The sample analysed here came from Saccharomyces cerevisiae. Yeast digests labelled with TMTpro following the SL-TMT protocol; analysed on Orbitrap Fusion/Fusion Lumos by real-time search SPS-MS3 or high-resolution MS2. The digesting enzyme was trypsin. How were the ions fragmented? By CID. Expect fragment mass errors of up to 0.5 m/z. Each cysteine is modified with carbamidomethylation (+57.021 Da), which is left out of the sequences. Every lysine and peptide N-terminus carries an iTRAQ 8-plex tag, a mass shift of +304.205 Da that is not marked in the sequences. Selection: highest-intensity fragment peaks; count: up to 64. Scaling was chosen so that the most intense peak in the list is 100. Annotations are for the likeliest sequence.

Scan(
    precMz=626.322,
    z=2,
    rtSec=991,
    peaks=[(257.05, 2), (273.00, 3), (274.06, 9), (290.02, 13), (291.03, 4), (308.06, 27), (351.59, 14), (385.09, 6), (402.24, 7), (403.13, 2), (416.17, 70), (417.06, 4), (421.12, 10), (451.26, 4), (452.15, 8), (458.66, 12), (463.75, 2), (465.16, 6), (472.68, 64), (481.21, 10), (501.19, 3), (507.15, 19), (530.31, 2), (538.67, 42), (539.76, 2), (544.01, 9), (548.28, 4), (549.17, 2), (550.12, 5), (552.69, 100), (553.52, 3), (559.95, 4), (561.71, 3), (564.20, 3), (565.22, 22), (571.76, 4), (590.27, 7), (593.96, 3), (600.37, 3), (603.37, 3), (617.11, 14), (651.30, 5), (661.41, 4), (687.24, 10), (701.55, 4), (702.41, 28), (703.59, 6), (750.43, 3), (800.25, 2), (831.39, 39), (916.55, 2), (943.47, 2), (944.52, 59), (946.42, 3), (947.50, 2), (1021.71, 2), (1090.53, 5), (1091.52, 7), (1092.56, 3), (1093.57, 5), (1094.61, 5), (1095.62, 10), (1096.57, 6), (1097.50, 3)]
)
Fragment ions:
| m/z | ion |
|---|---|
| 308.06 | y2 +CE |
| 421.12 | y3 +L |
| 550.12 | y4 +E |
| 687.24 | y5 +H |
| 800.25 | y6 +I |
| 452.15 | b1 +F |
| 565.22 | b2 +I |
| 702.41 | b3 +H |
| 831.39 | b4 +E |
| 416.17 | b4^2+ |
| 944.52 | b5 +L |
| 472.68 | b5^2+ |
| 552.69 | b6^2+ +C |
| 290.02 | y2-H2O |
| 916.55 | a5 |
| 617.11 | prec-H2O^2+ |
| 703.59 | b3 iso1 |
Likeliest peptide: FIHELCE (firm)
Chemical formula: C49[13C]7H86N13[15N]O16S
Share of listed intensity explained: 64%
Cleavages seen: 6 of 6
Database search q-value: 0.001
Protein match: Multifunctional tryptophan biosynthesis protein (TRP3, P00937)
Protein's organism: Saccharomyces cerevisiae